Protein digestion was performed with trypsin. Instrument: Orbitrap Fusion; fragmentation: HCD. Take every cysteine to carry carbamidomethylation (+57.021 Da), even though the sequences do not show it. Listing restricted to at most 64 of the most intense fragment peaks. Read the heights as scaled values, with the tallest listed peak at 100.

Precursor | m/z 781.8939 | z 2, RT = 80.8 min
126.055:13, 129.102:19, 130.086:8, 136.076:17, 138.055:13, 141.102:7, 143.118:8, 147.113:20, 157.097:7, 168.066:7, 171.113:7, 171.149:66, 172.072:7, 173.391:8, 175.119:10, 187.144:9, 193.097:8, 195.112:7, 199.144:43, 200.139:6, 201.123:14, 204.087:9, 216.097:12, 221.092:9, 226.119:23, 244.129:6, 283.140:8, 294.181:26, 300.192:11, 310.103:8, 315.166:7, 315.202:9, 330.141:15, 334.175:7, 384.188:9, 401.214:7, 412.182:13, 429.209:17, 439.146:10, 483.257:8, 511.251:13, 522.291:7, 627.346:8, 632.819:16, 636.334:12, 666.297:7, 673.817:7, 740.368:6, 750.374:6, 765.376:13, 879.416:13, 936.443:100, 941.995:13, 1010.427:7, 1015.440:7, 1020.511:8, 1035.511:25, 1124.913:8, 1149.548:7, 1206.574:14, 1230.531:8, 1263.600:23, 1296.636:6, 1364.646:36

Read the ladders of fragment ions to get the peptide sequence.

With a charge of 2+, the precursor at m/z 781.8939 amounts to 1561.773 Da as a neutral molecule.

y ladder as read from the C-terminus, with water plus a proton (19.018) as the base:
y1 147.113: +128.095 = K
y2 294.181: +147.068 = F
y4 522.291: +228.110 = possibly D + L/I, or E + V, or M + P
y5 636.334: +114.043 = N
y6 765.376: +129.042 = E
y7 879.416: +114.040 = N
y8 936.443: +57.027 = G
y9 1035.511: +99.068 = V
y10 1149.548: +114.037 = N
y11 1206.574: +57.026 = G
y12 1263.600: +57.026 = G
y13 1364.646: +101.046 = T
Last y ion to whole peptide (MH+): 198.13 = perhaps V + V

The b ions, taken from the N-terminus, build up from a proton (1.007):
b2 199.144: +198.137 = perhaps V + V
b3 300.192: +101.048 = T
b(n) 627.346: +327.154 = a gap, left open

Putting the steps together: [gap 198.137]TGGNVGNEN[gap 228.110]FK. This is not a full sequence.

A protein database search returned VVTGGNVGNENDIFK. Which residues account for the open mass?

- VV: calculated 198.137, observed 198.137
- DI: calculated 228.111, observed 228.110
The peptide's calculated mass is 1561.774 Da.

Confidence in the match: 0.99
Peak identities: 129.102 y1-H2O | 130.086 y1-NH3 | 147.113 y1 | 157.097 internal-VG | 171.149 a2 | 172.072 internal-GN | 199.144 b2 | 201.123 internal-VT | 216.097 internal-TGG | 294.181 y2 | 300.192 b3 | 315.166 internal-VTGG | 330.141 internal-TGGN | 511.251 b6-NH3 | 522.291 y4 | 627.346 b7 | 636.334 y5 | 673.817 y13-H2O^2 | 765.376 y6 | 879.416 y7 | 936.443 y8 | 1035.511 y9 | 1149.548 y10 | 1206.574 y11 | 1263.600 y12 | 1364.646 y13